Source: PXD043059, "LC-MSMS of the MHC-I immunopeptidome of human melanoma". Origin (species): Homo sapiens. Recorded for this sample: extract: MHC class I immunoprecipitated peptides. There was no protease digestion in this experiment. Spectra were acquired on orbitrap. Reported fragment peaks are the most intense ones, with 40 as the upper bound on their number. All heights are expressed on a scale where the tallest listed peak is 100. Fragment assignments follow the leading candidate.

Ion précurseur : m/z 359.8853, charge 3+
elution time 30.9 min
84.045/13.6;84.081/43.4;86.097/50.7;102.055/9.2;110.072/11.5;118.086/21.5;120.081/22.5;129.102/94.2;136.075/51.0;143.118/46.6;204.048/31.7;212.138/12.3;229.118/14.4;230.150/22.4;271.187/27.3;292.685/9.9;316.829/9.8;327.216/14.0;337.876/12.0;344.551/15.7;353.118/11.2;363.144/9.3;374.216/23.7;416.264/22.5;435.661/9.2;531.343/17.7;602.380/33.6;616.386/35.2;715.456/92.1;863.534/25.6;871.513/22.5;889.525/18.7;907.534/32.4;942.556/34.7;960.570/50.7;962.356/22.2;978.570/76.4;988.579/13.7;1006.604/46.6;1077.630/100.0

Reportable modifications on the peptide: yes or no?
Negative.

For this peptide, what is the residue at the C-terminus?
V (valine).

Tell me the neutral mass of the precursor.
(m/z − 1.00728) × 3 = 1076.634 Da.

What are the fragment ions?
* 84.05 = Imm-E-18
* 84.08 = Imm-K-17
* 102.06 = Imm-E
* 118.09 = y1
* 120.08 = Imm-F
* 143.12 = a2
* 229.12 = y2-18
* 292.69 = b5-18(2+)
* 327.22 = b3
* 416.26 = b7(2+)
* 531.34 = int VRFK
* 602.38 = b5
* 889.53 = y7-18
* 907.53 = y7
* 942.56 = b8-18
* 960.57 = b8
* 988.58 = y8-18
* 1006.60 = y8

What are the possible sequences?
AVRFKTKEV (almost certain)